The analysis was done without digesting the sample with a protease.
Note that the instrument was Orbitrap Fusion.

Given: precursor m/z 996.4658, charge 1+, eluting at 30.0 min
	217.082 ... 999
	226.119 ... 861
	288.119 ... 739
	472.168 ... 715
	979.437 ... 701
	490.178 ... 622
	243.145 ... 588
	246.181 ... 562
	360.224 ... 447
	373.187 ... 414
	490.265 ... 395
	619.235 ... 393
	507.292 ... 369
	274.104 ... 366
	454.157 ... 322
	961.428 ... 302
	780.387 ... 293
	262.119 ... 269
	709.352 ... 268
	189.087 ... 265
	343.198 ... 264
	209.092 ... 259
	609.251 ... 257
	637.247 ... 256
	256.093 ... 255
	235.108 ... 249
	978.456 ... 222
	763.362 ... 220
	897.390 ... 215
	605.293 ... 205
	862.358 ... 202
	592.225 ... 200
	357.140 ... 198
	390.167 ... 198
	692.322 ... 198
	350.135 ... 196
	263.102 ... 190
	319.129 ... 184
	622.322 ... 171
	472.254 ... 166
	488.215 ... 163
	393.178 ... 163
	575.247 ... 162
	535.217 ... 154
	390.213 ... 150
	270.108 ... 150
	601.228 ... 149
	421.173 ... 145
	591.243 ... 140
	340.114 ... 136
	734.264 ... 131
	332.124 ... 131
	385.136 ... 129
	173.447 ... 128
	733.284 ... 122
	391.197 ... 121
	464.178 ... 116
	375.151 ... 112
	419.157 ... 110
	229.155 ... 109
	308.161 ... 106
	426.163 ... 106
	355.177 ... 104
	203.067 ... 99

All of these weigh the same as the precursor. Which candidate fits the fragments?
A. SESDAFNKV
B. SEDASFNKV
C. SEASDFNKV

Selected: C, SEASDFNKV.

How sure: 99%
Identified fragments:
189.087: a2
203.067: int. SD
217.082: b2
235.108: int. DF-CO
243.145: int. NK
246.181: y2
256.093: int. ASD-H2O
262.119: int. FN
263.102: int. DF
274.104: int. ASD
288.119: b3
332.124: int. SDF-H2O
350.135: int. SDF
357.140: b4-H2O
360.224: y3
375.151: b4
390.213: int. FNK
421.173: int. ASDF
464.178: int. SDFN
472.168: b5-H2O
490.178: b5
490.265: y4-NH3
507.292: y4
605.293: y5-NH3
609.251: a6
619.235: b6-H2O
622.322: y5
637.247: b6
692.322: y6-NH3
709.352: y6
733.284: b7-H2O
734.264: b7-NH3
763.362: y7-NH3
780.387: y7
862.358: b8-NH3
978.456: prec-H2O
979.437: prec-NH3